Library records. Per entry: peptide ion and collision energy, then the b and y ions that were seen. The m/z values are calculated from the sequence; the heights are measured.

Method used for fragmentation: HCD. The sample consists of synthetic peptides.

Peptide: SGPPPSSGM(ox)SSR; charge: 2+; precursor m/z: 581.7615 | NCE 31
BEGIN PEAKS
145.061:2 [b2]
175.119:4 [y1]
242.114:23 [b3]
262.151:2 [y2]
339.166:9 [b4]
349.183:1 [y3]
412.682:21 [y8^2]
436.219:1 [b5]
461.208:70 [y9^2]
496.218:1 [y4]
509.735:100 [y10^2]
523.251:1 [b6]
538.245:1 [y11^2]
553.240:4 [y5]
640.272:5 [y6]
727.304:5 [y7]
824.357:40 [y8]
921.409:59 [y9]
1018.462:2 [y10]
END PEAKS

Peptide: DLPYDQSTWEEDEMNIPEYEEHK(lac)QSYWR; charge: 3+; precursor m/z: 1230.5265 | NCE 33
BEGIN PEAKS
175.119:30 [y1]
229.118:19 [b2]
361.198:20 [y2]
739.352:32 [y5]
749.341:26 [y10^2]
862.389:82 [y12^2]
939.468:20 [y6]
1076.527:25 [y7]
1205.570:29 [y8]
1497.676:21 [y10]
1723.771:100 [y12]
END PEAKS

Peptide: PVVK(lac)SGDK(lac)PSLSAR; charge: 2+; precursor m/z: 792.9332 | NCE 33
BEGIN PEAKS
175.119:55 [y1]
197.128:100 [b2]
246.156:11 [y2]
296.197:30 [b3]
333.188:13 [y3]
446.272:8 [y4]
496.313:19 [b4]
583.345:7 [b5]
630.357:40 [y6]
830.473:52 [y7]
945.500:9 [y8]
1002.521:35 [y9]
1089.553:97 [y10]
1289.670:58 [y11]
1388.738:46 [y12]
END PEAKS

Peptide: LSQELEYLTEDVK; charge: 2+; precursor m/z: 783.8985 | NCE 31
BEGIN PEAKS
147.113:46 [y1]
201.123:42 [b2]
246.181:49 [y2]
329.182:13 [b3]
361.208:46 [y3]
458.225:47 [b4]
490.251:31 [y4]
571.309:11 [b5]
591.298:68 [y5]
700.351:11 [b6]
704.383:57 [y6]
727.357:6 [y12^2]
863.415:1 [b7]
867.446:100 [y7]
976.499:1 [b8]
996.488:90 [y8]
1109.573:67 [y9]
1238.615:53 [y10]
1321.616:2 [b11]
1366.674:2 [y11]
1420.684:1 [b12]
1453.706:5 [y12]
END PEAKS

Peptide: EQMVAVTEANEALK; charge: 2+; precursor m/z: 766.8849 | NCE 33
BEGIN PEAKS
147.113:8 [y1]
258.108:73 [b2]
260.197:4 [y2]
331.234:13 [y3]
389.149:34 [b3]
438.227:1 [y8^2]
460.277:8 [y4]
488.217:5 [b4]
559.254:7 [b5]
574.320:12 [y5]
645.357:22 [y6]
658.323:2 [b6]
774.399:19 [y7]
875.447:74 [y8]
974.515:53 [y9]
1045.552:100 [y10]
1144.621:32 [y11]
1275.661:29 [y12]
END PEAKS

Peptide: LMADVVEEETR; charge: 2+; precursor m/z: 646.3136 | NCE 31
BEGIN PEAKS
175.119:100 [y1]
245.132:67 [b2]
276.167:40 [y2]
316.169:14 [b3]
431.196:36 [b4]
524.251:13 [y9^2]
530.264:45 [b5]
534.252:10 [y4]
629.333:44 [b6]
663.294:51 [y5]
762.363:48 [y6]
861.431:57 [y7]
976.458:39 [y8]
1016.461:5 [b9]
1047.495:78 [y9]
1178.536:9 [y10]
END PEAKS

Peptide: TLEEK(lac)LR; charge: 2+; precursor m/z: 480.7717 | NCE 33
BEGIN PEAKS
175.119:100 [y1]
215.139:2 [b2]
288.203:2 [y2]
473.224:2 [b4]
617.362:13 [y4]
END PEAKS

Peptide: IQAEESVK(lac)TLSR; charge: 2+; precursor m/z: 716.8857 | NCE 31
BEGIN PEAKS
175.119:41 [y1]
242.150:70 [b2]
262.151:17 [y2]
313.187:24 [b3]
375.235:9 [y3]
442.230:3 [b4]
476.283:16 [y4]
496.275:2 [y8^2]
660.344:1 [y11^2]
676.399:29 [y5]
775.467:15 [y6]
862.499:29 [y7]
957.489:1 [b8]
991.542:36 [y8]
1058.536:2 [b9]
1120.584:36 [y9]
1191.622:100 [y10]
1319.680:4 [y11]
END PEAKS

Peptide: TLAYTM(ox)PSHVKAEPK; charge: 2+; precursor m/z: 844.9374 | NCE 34
BEGIN PEAKS
147.113:5 [y1]
215.139:6 [b2]
244.166:3 [y2]
286.176:11 [b3]
373.208:4 [y3]
444.245:7 [y4]
1245.630:100 [b11]
1316.667:31 [b12]
1403.699:31 [y12]
END PEAKS